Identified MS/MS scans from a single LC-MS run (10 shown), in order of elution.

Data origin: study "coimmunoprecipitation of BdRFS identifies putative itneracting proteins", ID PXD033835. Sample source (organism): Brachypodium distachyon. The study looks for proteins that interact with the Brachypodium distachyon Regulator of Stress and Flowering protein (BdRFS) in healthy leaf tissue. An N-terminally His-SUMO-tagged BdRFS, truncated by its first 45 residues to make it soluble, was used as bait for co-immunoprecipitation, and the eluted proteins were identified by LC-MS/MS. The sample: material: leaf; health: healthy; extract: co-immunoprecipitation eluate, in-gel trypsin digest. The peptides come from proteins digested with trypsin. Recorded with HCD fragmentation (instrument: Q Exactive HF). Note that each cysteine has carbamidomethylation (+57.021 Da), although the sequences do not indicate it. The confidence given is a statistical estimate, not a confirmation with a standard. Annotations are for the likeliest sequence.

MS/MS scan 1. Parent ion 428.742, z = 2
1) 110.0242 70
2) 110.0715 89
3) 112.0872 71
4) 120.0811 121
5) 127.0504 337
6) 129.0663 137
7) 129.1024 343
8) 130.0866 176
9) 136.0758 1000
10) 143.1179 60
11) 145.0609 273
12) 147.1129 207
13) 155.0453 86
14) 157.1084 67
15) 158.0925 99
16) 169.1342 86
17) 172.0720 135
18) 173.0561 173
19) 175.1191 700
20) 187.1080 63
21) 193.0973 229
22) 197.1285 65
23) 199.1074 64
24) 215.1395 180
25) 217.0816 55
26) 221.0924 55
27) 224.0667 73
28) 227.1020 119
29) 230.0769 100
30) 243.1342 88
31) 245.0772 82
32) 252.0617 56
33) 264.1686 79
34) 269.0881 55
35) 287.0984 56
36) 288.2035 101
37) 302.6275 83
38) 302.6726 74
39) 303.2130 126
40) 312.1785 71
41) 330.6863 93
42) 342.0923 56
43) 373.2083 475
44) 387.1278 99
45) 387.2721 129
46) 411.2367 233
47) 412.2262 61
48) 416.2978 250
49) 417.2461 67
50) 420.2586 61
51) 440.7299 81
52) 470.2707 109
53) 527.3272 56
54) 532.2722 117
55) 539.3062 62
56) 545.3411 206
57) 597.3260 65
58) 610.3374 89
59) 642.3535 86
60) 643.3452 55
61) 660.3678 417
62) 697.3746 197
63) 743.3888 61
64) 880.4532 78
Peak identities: 147.1129 (y1 +K), 373.2083 (y3 +PE), 743.3888 (y6 +EQI), 243.1342 (b2 +LE), 129.1024 (y1-H2O), 130.0866 (y1-NH3), 597.3260 (y5-NH3), 215.1395 (a2)
Call: LEQIPEK
P(correct): 90%
Explained intensity: 17% | Bonds covered: 4 of 6
Looks chimeric with: NGNDGYDEIRK (3+, m/z 427.53): 172.0720 (b2), 303.2130 (y2), 416.2978 (y3), 545.3411 (y4), 660.3678 (y5), 880.4532 (y7)

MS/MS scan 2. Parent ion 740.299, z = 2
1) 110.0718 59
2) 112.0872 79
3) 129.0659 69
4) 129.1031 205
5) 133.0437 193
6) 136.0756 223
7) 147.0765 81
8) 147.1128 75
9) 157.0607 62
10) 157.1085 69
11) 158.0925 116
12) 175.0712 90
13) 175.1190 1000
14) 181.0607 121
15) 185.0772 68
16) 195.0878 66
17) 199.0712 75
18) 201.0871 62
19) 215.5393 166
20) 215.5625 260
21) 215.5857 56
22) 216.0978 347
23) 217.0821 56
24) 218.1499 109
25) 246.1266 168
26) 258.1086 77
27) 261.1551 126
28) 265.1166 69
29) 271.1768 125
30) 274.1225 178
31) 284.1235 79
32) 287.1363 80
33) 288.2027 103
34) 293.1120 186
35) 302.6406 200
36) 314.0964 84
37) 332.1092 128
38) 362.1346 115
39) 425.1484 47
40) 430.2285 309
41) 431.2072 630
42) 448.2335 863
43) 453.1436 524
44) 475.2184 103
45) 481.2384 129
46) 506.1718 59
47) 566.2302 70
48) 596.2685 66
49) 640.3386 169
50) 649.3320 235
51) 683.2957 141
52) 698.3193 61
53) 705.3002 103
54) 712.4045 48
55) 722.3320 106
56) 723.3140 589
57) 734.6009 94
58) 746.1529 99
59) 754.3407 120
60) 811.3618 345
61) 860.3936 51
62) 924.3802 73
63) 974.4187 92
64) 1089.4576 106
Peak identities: 147.1128 (y1 +K), 261.1551 (y2 +N), 481.2384 (y4 +GY), 596.2685 (y5 +D), 683.2957 (y6 +S), 754.3407 (y7 +A), 811.3618 (y8 +G), 974.4187 (y9 +Y), 1089.4576 (y10 +D), 175.0712 (b2 +SS), 506.1718 (b5 +TDD), 129.1031 (y1-H2O), 157.0607 (b2-H2O), 258.1086 (b3-H2O), 147.0765 (a2), 136.0756 (immonium Y)
Call: SSTDDYGASDGYNK
P(correct): 99%
Explained intensity: 19% | Bonds covered: 10 of 13

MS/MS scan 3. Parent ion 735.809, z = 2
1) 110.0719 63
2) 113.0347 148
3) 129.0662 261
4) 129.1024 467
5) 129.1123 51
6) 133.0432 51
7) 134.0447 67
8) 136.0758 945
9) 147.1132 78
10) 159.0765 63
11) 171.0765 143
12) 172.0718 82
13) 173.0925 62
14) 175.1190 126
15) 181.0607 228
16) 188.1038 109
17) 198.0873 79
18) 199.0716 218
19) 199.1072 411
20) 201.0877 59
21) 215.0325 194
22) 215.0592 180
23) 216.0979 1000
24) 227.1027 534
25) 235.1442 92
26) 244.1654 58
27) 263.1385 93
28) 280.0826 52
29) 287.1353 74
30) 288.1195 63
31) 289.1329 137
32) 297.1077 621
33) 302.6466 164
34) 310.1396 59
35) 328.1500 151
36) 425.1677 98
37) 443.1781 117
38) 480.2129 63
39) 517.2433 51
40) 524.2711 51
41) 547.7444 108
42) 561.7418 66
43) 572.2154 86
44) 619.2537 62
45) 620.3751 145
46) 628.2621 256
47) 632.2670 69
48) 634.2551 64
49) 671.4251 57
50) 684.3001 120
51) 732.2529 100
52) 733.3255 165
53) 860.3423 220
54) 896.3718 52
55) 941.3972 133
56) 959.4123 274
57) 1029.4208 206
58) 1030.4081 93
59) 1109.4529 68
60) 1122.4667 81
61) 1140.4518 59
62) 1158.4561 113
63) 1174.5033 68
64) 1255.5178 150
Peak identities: 134.0447 (y1 +D), 297.1077 (y2 +Y), 524.2711 (y4 +KV), 684.3001 (y5 +C), 1029.4208 (y8 +TDE), 1158.4561 (y9 +E), 1255.5178 (y10 +P), 628.2621 (y10²⁺), 216.0979 (b2 +TN), 1174.5033 (b10), 1140.4518 (y9-H2O), 619.2537 (y10-H2O²⁺), 198.0873 (b2-H2O), 199.0716 (b2-NH3), 425.1677 (b4-NH3), 188.1038 (a2), 199.1072 (int PE-CO), 227.1027 (int PE), 235.1442 (int VY-CO), 263.1385 (int VY), 289.1329 (int CK), 310.1396 (int PET-H2O), 328.1500 (int PET), 443.1781 (int PETD), 517.2433 (int ECKV), 572.2154 (int PETDE), 732.2529 (int PETDEC), 133.0432 (immonium C(cam)), 136.0758 (immonium Y)
Call: TNPETDECKVYD
P(correct): 99%
Explained intensity: 59% | Bonds covered: 7 of 11

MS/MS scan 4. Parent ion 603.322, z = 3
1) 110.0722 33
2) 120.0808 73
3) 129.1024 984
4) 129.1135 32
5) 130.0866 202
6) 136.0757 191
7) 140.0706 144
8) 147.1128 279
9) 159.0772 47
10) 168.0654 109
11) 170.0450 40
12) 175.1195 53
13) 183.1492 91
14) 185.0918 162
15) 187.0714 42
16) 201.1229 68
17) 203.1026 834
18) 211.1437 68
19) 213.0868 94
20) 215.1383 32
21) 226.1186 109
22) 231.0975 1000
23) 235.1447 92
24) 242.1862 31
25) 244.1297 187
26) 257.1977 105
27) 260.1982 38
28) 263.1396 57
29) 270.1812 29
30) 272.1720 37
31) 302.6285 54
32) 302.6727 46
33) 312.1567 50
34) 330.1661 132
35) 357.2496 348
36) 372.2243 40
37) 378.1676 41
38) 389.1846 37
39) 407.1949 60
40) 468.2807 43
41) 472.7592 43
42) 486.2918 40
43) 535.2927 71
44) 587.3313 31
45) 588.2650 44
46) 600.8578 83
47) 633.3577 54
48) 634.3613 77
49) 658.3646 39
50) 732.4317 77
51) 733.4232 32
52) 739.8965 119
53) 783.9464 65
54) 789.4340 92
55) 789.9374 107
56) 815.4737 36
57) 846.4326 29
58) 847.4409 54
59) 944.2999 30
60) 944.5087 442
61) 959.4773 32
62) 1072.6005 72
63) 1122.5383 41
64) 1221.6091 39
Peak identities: 147.1128 (y1 +K), 260.1982 (y2 +L), 357.2496 (y3 +P), 486.2918 (y4 +E), 633.3577 (y5 +F), 732.4317 (y6 +V), 944.5087 (y8 +PD), 472.7592 (y8²⁺), 1072.6005 (y9 +K), 600.8578 (y10²⁺ +K), 658.3646 (y11²⁺ +D), 739.8965 (y12²⁺ +Y), 789.4340 (y13²⁺ +V), 231.0975 (b2 +TE), 330.1661 (b3 +V), 129.1024 (y1-H2O), 130.0866 (y1-NH3), 242.1862 (y2-H2O), 468.2807 (y4-H2O), 213.0868 (b2-H2O), 312.1567 (b3-H2O), 846.4326 (b7-H2O), 203.1026 (a2), 183.1492 (int PL-CO), 211.1437 (int PL), 235.1447 (int VY-CO), 244.1297 (int DK), 257.1977 (int KK), 263.1396 (int VY), 372.2243 (int DKK), 378.1676 (int VYD), 407.1949 (int YDK), 588.2650 (int PDVFE), 120.0808 (immonium F), 136.0757 (immonium Y), 789.9374 (y13²⁺ isotope)
Call: TEVYDKKPDVFEPLK
P(correct): 99%
Explained intensity: 80% | Bonds covered: 12 of 14

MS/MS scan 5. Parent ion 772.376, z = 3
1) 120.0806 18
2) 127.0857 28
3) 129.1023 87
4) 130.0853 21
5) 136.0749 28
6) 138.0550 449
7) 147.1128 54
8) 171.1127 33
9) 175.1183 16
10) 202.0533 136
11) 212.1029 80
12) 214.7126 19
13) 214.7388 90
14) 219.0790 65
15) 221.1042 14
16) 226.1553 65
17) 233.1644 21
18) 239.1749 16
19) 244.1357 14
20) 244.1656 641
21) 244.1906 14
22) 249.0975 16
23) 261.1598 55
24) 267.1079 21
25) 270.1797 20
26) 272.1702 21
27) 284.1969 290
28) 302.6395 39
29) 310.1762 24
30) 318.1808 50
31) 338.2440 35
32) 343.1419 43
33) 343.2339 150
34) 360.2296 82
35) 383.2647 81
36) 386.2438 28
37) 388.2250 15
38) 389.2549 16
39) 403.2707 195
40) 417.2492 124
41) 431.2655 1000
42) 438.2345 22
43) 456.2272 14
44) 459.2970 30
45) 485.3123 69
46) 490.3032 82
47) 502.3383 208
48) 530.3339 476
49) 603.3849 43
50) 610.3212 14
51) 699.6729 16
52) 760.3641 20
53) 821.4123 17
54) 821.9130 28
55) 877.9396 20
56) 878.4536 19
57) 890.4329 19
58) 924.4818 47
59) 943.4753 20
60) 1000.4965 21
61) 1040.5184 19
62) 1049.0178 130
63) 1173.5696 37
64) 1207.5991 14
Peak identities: 147.1128 (y1 +K), 310.1762 (y2 +Y), 438.2345 (y4 +GA), 610.3212 (y6 +TA), 924.4818 (y9 +GKE), 1207.5991 (y12 +PAD), 821.4123 (y15²⁺ +MFR), 877.9396 (y16²⁺ +L), 943.4753 (y17²⁺ +M), 1000.4965 (y18²⁺ +N), 1049.0178 (y19²⁺ +P), 219.0790 (b2 +AM[+15.9949]), 129.1023 (y1-H2O), 130.0853 (y1-NH3), 1040.5184 (y19-NH3²⁺), 120.0806 (immonium F), 136.0749 (immonium Y), 821.9130 (y15²⁺ isotope)
Call: AM[+15.9949]PNMLMFRPADGKETAGAYK
P(correct): 90%
Explained intensity: 12% | Bonds covered: 11 of 20

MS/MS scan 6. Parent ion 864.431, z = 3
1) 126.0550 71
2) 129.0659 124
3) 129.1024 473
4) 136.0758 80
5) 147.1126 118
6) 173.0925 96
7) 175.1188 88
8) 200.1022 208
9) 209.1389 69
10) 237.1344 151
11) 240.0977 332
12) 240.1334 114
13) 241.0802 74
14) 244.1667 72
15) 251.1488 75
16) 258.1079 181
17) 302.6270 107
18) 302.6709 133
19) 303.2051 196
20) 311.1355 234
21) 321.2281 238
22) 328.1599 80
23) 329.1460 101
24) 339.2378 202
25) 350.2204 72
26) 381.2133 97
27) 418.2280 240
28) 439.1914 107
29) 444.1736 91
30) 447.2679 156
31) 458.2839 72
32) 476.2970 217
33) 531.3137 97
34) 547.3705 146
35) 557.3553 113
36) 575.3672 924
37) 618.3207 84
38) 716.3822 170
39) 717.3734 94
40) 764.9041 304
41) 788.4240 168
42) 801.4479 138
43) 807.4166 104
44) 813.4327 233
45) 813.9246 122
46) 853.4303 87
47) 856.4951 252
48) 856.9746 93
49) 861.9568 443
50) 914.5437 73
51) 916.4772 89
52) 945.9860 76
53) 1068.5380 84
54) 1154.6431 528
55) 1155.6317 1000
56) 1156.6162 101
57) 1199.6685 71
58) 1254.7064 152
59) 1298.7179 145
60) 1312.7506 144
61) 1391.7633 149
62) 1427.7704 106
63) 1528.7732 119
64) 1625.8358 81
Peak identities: 175.1188 (y1 +R), 716.3822 (y12²⁺), 764.9041 (y13²⁺ +P), 1625.8358 (y14 +P), 813.4327 (y14²⁺), 861.9568 (y15²⁺ +P), 258.1079 (b2 +EQ), 329.1460 (b3 +A), 853.4303 (y15-NH3²⁺), 240.0977 (b2-H2O), 241.0802 (b2-NH3), 311.1355 (b3-H2O), 439.1914 (b4-H2O), 328.1599 (int QAQ), 444.1736 (int AQED), 136.0758 (immonium Y)
Call: EQAQEDPAPPPPPKESEIELYAR
P(correct): 90%
Explained intensity: 24% | Bonds covered: 7 of 22
Looks chimeric with: KPIHVPIEVGEINGVK (2+, m/z 865.00): 147.1126 (y1), 303.2051 (y3), 339.2378 (b3), 476.2970 (b4), 575.3672 (b5), 914.5437 (b8), 1154.6431 (y11)

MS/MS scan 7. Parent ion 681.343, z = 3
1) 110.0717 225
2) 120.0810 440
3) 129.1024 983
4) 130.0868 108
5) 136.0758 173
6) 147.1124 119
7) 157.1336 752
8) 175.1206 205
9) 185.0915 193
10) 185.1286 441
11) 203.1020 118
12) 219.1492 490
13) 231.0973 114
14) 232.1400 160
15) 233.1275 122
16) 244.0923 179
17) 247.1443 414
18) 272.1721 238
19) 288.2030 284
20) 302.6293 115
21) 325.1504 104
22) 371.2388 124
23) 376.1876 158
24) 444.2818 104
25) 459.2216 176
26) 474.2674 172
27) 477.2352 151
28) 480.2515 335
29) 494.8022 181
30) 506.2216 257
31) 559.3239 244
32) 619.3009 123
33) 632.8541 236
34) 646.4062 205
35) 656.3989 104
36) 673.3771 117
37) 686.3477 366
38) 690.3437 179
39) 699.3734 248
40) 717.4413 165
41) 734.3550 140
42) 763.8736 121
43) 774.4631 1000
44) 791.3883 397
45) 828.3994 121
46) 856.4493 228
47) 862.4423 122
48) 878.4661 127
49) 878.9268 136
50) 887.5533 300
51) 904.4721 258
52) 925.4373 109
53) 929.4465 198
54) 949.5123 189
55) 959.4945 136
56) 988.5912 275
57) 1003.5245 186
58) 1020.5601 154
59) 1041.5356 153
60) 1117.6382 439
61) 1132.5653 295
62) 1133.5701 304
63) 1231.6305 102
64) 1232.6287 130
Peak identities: 506.2216 (y4), 619.3009 (y5 +I), 690.3437 (y6 +A), 791.3883 (y7 +T), 904.4721 (y8 +L), 1041.5356 (y9 +H), 763.8736 (y13²⁺), 828.3994 (y14²⁺ +E), 878.9268 (y15²⁺ +T), 929.4465 (y16²⁺ +T), 185.1286 (b2 +AL), 157.1336 (a2), 110.0717 (immonium H)
Call: ALTTEEIDQHLTAISERD
P(correct): 99%
Explained intensity: 22% | Bonds covered: 10 of 17

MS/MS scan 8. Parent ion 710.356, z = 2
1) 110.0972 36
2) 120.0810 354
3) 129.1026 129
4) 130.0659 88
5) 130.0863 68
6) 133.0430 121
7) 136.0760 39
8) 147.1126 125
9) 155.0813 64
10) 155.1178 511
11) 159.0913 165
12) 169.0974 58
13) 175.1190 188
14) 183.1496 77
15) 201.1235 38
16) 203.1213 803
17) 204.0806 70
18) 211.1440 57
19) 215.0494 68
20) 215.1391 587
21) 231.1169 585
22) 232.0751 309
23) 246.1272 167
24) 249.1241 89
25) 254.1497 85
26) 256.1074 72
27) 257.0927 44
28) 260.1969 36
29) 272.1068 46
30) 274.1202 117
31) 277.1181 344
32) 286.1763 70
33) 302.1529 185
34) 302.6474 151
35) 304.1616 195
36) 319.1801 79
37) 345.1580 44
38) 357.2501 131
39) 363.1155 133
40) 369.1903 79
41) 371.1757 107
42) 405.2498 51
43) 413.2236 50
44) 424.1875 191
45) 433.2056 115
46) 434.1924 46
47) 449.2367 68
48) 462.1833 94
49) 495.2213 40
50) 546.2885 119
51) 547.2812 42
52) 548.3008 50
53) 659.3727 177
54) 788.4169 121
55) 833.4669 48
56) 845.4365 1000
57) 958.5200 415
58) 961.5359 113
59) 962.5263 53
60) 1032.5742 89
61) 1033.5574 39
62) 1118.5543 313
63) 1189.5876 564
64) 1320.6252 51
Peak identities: 175.1190 (y1 +R), 304.1616 (y2 +E), 433.2056 (y3 +E), 546.2885 (y4 +L), 659.3727 (y5 +L), 788.4169 (y6 +E), 845.4365 (y7 +G), 958.5200 (y8 +I), 1118.5543 (y9 +C), 1189.5876 (y10 +A), 1320.6252 (y11 +M), 231.1169 (b2 +VM), 302.1529 (b3 +A), 462.1833 (b4 +C), 203.1213 (a2), 434.1924 (a4), 204.0806 (int AC-CO), 232.0751 (int AC), 246.1272 (int CI-CO), 274.1202 (int CI), 345.1580 (int ACI), 363.1155 (int MAC), 133.0430 (immonium C(cam))
Call: VMACIGELLEER
P(correct): 99%
Explained intensity: 56% | Bonds covered: 11 of 11

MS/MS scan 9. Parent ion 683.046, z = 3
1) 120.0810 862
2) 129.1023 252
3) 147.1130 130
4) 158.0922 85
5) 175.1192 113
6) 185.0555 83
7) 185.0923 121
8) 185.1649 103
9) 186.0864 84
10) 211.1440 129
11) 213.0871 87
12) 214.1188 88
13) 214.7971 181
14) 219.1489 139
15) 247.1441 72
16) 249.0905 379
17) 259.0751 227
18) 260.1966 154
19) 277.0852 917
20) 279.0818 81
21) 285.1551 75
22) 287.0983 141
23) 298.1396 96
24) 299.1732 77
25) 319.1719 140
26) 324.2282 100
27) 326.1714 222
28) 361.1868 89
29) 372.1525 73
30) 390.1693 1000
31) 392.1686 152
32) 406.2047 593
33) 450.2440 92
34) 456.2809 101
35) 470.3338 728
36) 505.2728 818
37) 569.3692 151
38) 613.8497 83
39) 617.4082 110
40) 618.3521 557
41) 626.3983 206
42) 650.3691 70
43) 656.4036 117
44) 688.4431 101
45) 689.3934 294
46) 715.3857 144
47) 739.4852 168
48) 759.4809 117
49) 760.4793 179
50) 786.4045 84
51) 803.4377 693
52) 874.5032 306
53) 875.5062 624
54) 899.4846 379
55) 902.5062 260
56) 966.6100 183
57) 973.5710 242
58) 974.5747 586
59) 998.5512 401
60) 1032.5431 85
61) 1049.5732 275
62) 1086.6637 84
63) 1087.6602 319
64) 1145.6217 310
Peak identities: 175.1192 (y1 +R), 319.1719 (y3 +SG), 406.2047 (y4 +S), 505.2728 (y5 +V), 618.3521 (y6 +L), 689.3934 (y7 +A), 803.4377 (y8 +N), 902.5062 (y9 +V), 1049.5732 (y10 +F), 456.2809 (b4), 569.3692 (b5 +L), 656.4036 (b6 +S), 899.4846 (b8 +NE), 450.2440 (b8²⁺), 998.5512 (b9 +V), 1145.6217 (b10 +F), 715.3857 (b13²⁺ +VNA), 158.0922 (y1-NH3), 786.4045 (y8-NH3), 1032.5431 (y10-NH3), 186.0864 (int NA), 214.1188 (int VN), 219.1489 (int VF-CO), 247.1441 (int VF), 285.1551 (int VNA), 299.1732 (int NAL), 361.1868 (int FVN), 120.0810 (immonium F)
Call: KLDVLSNEVFVNALVSSGR
P(correct): 99%
Explained intensity: 45% | Bonds covered: 13 of 18

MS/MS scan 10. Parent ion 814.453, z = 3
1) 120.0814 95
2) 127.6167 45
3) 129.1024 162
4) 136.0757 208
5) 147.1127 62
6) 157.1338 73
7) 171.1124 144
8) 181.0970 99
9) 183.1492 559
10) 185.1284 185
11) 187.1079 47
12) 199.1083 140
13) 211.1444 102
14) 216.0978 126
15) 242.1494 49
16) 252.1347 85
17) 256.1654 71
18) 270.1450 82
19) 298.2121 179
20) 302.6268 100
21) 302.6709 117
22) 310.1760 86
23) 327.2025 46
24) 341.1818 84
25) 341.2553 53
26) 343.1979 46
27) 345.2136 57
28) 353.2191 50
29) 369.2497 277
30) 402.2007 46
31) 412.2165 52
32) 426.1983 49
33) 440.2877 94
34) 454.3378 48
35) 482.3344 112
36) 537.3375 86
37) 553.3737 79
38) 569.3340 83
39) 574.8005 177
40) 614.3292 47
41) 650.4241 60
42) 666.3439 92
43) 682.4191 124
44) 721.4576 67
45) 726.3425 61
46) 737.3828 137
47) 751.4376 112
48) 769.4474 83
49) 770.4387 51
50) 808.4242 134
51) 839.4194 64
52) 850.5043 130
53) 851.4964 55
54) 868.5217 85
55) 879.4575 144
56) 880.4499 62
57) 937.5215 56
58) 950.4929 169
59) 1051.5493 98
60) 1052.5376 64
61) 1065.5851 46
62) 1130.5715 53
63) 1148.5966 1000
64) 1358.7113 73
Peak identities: 147.1127 (y1 +K), 310.1760 (y2 +Y), 666.3439 (y5 +NEL), 737.3828 (y6 +A), 808.4242 (y7 +A), 879.4575 (y8 +A), 950.4929 (y9 +A), 1051.5493 (y10 +T), 1148.5966 (y11 +P), 574.8005 (y11²⁺), 185.1284 (b2 +LA), 298.2121 (b3 +L), 369.2497 (b4 +A), 482.3344 (b5 +L), 553.3737 (b6 +A), 682.4191 (b7 +E), 769.4474 (b8 +S), 868.5217 (b9 +V), 129.1024 (y1-H2O), 751.4376 (b8-H2O), 850.5043 (b9-H2O), 1065.5851 (b11-H2O), 157.1338 (a2), 341.2553 (a4), 454.3378 (a5), 171.1124 (int PT-CO), 181.0970 (int PT-H2O), 183.1492 (int PI-CO), 187.1079 (int SV), 199.1083 (int PT), 211.1444 (int PI), 216.0978 (int SQ), 252.1347 (int PTA-H2O), 256.1654 (int ALA), 270.1450 (int PTA), 341.1818 (int PTAA), 402.2007 (int SVSQ), 412.2165 (int VSQP), 136.0757 (immonium Y)
Call: LALALAESVSQPIPTAAAANELYK
P(correct): 99%
Explained intensity: 78% | Bonds covered: 17 of 23